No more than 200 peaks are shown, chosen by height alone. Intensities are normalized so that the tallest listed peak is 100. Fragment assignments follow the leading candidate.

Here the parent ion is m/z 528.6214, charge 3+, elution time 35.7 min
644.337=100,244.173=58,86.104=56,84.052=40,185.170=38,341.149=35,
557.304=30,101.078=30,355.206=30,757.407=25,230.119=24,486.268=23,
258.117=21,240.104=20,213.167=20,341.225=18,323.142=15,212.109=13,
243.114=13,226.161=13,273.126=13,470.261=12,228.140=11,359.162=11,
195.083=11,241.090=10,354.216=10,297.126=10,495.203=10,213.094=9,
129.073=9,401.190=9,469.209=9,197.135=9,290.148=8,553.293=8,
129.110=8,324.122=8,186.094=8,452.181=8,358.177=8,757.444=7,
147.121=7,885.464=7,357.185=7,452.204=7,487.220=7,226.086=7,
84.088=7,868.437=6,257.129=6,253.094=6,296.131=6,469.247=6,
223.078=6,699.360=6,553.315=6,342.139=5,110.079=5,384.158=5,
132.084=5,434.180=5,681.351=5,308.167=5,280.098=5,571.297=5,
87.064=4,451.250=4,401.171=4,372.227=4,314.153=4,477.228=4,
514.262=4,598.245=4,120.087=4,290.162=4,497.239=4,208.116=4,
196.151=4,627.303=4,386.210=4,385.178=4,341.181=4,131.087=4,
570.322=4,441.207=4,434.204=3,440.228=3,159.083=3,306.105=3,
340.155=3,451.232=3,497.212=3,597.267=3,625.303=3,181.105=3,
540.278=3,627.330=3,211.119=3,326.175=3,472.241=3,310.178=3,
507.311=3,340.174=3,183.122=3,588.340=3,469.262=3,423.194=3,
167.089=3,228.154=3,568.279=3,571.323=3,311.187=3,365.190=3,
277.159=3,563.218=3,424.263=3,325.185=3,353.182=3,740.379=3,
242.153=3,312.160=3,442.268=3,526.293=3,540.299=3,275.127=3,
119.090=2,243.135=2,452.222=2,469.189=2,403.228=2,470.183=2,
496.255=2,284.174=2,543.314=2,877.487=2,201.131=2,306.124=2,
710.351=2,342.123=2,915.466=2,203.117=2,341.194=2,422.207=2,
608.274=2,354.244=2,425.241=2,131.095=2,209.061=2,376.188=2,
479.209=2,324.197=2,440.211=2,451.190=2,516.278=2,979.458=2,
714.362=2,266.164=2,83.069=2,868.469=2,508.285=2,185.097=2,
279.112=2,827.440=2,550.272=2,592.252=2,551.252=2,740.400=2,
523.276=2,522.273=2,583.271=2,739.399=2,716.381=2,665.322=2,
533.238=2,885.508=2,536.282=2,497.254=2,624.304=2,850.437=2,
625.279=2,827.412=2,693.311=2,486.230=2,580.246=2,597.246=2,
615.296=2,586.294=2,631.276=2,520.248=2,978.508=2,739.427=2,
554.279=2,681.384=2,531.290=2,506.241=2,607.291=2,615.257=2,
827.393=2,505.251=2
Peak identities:
m/z 314.15: y6-NH3^2+
m/z 324.20: b3-NH3
m/z 341.23: b3
m/z 354.22: y3-H2O
m/z 372.23: y3
m/z 442.27: a4
m/z 469.25: y4-NH3
m/z 470.26: b4
m/z 486.27: y4
m/z 540.28: y5-NH3
m/z 543.31: a5
m/z 553.29: b5-H2O
m/z 554.28: b5-NH3
m/z 557.30: y5
m/z 571.30: b5
m/z 627.30: y6-NH3
m/z 644.34: y6
m/z 681.35: b6-H2O
m/z 699.36: b6
m/z 739.40: y7-H2O
m/z 740.40: y7-NH3
m/z 757.41: y7
m/z 827.41: b7
m/z 868.44: y8-NH3
m/z 885.46: y8
Ranking:
  IVQETQQLSANQPK	firm, 99%
PTMs: none | Molecular formula: C67H114N20O24 | Monoisotopic mass: 1582.8315 Da | Precursor mass error: +6.9 ppm | Share of listed intensity explained: 22% | Measured neutral mass: 1582.842 Da

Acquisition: Sample conditions: organism: Helicobacter pylori. The protease here was trypsin.